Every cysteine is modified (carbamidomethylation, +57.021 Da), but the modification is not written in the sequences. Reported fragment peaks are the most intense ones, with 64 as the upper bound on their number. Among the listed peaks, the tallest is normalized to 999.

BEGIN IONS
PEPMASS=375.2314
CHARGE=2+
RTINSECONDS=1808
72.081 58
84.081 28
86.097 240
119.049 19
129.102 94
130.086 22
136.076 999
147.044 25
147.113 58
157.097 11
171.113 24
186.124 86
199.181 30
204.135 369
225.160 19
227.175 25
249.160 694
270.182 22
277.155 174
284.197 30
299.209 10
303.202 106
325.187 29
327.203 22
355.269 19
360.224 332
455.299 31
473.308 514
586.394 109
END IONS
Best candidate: YLIGVGK (prob. 0.80) / YLLGVGK (prob. 0.15)
Measured neutral mass: 748.448 Da
Fragment annotation, assuming the first: 72.081: imm V, 84.081: imm K-NH3, 86.097: imm L/I, 129.102: y1-H2O, 130.086: y1-NH3, 136.076: imm Y, 147.113: y1, 157.097: internal GV, 171.113: internal IG, 186.124: y2-H2O, 199.181: internal LI-CO, 204.135: y2, 227.175: internal LI, 249.160: a2, 270.182: internal IGV, 277.155: b2, 284.197: internal LIG, 303.202: y3, 327.203: internal IGVG, 360.224: y4, 473.308: y5, 586.394: y6

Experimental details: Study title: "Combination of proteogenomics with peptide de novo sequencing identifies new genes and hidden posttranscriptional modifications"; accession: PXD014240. The sample is from Sordaria macrospora. Recorded for this sample: strain: R19027 (wild type); genotype: wild type; genome: PRJNA391581; material: mycelium; time: 7 days; medium: BMM liquid medium; method: trypsin digestion, pH 8. Digestion protease: trypsin.